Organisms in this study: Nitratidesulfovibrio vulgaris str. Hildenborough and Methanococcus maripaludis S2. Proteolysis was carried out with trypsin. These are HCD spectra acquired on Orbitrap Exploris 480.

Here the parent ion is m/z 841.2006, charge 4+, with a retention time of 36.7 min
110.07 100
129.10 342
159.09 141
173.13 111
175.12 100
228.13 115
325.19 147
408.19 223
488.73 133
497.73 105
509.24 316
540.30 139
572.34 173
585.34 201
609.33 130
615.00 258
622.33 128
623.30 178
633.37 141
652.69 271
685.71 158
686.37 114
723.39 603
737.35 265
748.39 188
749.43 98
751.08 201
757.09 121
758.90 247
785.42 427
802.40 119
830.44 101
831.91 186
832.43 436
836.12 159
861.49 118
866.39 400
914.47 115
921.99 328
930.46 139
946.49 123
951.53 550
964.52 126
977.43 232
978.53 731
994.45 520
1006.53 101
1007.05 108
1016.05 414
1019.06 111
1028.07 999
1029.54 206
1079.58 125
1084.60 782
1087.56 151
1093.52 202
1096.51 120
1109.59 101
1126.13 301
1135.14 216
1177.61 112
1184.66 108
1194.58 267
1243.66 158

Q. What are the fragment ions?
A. 110.07 = imm(H), 129.10 = b2++, 228.13 = int. VQ, 408.19 = y3, 488.73 = y8-H2O++, 497.73 = y8++, 509.24 = y4, 615.00 = b16+++, 622.33 = y5, 652.69 = b17+++, 685.71 = b18+++, 737.35 = y6, 749.43 = b13++, 757.09 = b20+++, 802.40 = y7-CH4SO, 866.39 = y7, 921.99 = b16++, 930.46 = y8-CH4SO, 977.43 = y8-NH3, 978.53 = b17++, 994.45 = y8, 1006.53 = b9, 1019.06 = b18-H2O++, 1028.07 = b18++, 1084.60 = b19++, 1093.52 = y9, 1126.13 = b20-H2O++, 1135.14 = b20++, 1184.66 = b21++, 1194.58 = y10, 1243.66 = y11-CH4SO

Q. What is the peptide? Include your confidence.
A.
  KKDVYSGLDKHLIETDLVLTVQEDITNM[+15.9949]K, probability 0.99
Another precursor seems to contribute: GLWHEPLRLDLDAFIDKTQTR [z=3] - 175.12 = y1, 623.30 = b5, 633.37 = y5, 748.39 = y6, 861.49 = y7